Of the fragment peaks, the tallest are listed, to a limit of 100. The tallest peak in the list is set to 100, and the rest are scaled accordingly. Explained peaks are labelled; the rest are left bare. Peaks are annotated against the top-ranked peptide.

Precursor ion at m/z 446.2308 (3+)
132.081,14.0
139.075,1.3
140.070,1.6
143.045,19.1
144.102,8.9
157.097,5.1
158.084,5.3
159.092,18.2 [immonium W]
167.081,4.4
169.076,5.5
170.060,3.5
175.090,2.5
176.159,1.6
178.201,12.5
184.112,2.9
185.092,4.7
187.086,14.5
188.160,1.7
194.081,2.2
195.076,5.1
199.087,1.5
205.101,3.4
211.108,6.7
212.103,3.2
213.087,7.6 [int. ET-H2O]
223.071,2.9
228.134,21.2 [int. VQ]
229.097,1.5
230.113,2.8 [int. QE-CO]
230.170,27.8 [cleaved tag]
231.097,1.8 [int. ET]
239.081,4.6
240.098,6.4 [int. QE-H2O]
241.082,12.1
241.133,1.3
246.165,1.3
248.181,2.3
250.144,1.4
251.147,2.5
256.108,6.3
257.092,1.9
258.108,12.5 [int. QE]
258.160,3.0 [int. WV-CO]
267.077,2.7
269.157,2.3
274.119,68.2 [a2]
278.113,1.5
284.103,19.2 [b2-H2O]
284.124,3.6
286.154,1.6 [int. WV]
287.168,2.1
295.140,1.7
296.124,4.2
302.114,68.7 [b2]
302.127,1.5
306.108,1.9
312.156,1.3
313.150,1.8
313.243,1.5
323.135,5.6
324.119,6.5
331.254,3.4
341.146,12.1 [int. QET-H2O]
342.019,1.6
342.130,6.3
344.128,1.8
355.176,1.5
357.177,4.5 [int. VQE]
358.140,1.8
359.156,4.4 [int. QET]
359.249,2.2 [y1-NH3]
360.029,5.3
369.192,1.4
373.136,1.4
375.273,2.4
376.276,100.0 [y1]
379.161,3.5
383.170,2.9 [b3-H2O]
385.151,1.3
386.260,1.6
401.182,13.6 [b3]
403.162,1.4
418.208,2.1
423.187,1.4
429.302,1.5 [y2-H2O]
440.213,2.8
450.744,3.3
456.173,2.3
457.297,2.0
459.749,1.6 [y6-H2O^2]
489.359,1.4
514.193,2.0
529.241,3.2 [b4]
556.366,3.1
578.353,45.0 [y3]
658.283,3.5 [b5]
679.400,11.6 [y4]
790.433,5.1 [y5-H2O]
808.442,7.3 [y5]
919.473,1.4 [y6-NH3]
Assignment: DWVQETMAK[TMT6plex], high, 99%
PTMs: a TMT 6/10/11-plex tag on K9 | Chemical formula: C56[13C]4H94N13[15N]O18S | Monoisotopic mass: 1335.6696 Da | Mass error: +0.7 ppm | Cleavages seen: 6 of 8 | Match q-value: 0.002 | Protein: Haptoglobin (Hp, Q61646) | Location: 338-346 | Taxon: Mus musculus | Precursor neutral mass: 1335.671 Da

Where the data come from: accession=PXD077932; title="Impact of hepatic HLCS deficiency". The sample was prepared from Mus musculus. Sample conditions: run type: fraction series; material: liver; genotype: Hlcs floxed; time: 24 h fasted; tmt mix: eGFP-injected control and iCre-injected Hlcs liver knockout; fraction: 19. Peptides were produced with trypsin as the protease. Acquisition details: instrument Orbitrap Fusion Lumos, fragmentation HCD.